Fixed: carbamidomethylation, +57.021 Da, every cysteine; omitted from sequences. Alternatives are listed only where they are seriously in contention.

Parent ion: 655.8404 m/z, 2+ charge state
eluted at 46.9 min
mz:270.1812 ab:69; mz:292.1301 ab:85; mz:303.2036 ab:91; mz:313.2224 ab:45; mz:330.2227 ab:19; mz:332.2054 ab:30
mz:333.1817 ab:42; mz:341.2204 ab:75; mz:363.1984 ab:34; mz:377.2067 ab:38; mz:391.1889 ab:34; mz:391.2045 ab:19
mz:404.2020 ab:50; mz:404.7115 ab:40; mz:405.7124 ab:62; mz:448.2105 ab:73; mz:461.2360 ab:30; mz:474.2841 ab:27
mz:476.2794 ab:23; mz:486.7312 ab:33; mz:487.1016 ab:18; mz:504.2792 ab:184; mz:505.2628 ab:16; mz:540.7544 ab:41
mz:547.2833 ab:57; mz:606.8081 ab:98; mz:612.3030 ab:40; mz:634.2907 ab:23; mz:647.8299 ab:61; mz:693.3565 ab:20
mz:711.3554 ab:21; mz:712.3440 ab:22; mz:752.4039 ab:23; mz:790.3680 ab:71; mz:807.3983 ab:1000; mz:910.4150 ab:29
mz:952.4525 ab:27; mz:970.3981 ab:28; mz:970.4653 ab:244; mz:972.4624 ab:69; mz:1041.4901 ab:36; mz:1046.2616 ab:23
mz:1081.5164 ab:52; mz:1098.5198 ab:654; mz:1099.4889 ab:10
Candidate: VIGAYPYVDASR
Estimated probability: 0.99
Error: -0.3 ppm
Intensity explained: 73%
Bond coverage: 7 of 11
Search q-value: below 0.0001
Precursor neutral mass: 1309.666 Da
Peak labels:
mz:270.1812 ab:69 assignment:b3; mz:292.1301 ab:85 assignment:int. GAY; mz:303.2036 ab:91 assignment:?; mz:313.2224 ab:45 assignment:a4; mz:330.2227 ab:19 assignment:?; mz:332.2054 ab:30 assignment:?
mz:333.1817 ab:42 assignment:y3; mz:341.2204 ab:75 assignment:b4; mz:363.1984 ab:34 assignment:?; mz:377.2067 ab:38 assignment:?; mz:391.1889 ab:34 assignment:?; mz:391.2045 ab:19 assignment:?
mz:404.2020 ab:50 assignment:y7²⁺; mz:404.7115 ab:40 assignment:?; mz:405.7124 ab:62 assignment:?; mz:448.2105 ab:73 assignment:y4; mz:461.2360 ab:30 assignment:?; mz:474.2841 ab:27 assignment:?
mz:476.2794 ab:23 assignment:?; mz:486.7312 ab:33 assignment:?; mz:487.1016 ab:18 assignment:?; mz:504.2792 ab:184 assignment:b5; mz:505.2628 ab:16 assignment:?; mz:540.7544 ab:41 assignment:y10-H2O²⁺
mz:547.2833 ab:57 assignment:y5; mz:606.8081 ab:98 assignment:?; mz:612.3030 ab:40 assignment:?; mz:634.2907 ab:23 assignment:?; mz:647.8299 ab:61 assignment:?; mz:693.3565 ab:20 assignment:?
mz:711.3554 ab:21 assignment:?; mz:712.3440 ab:22 assignment:?; mz:752.4039 ab:23 assignment:?; mz:790.3680 ab:71 assignment:y7-NH3; mz:807.3983 ab:1000 assignment:y7; mz:910.4150 ab:29 assignment:?
mz:952.4525 ab:27 assignment:y8-H2O; mz:970.3981 ab:28 assignment:?; mz:970.4653 ab:244 assignment:y8; mz:972.4624 ab:69 assignment:?; mz:1041.4901 ab:36 assignment:y9; mz:1046.2616 ab:23 assignment:?
mz:1081.5164 ab:52 assignment:?; mz:1098.5198 ab:654 assignment:y10; mz:1099.4889 ab:10 assignment:?

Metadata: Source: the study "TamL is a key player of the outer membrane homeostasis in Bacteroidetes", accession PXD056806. The sample was sourced from Flavobacterium johnsoniae. Proteolysis: trypsin. Acquisition was done on timsTOF Pro.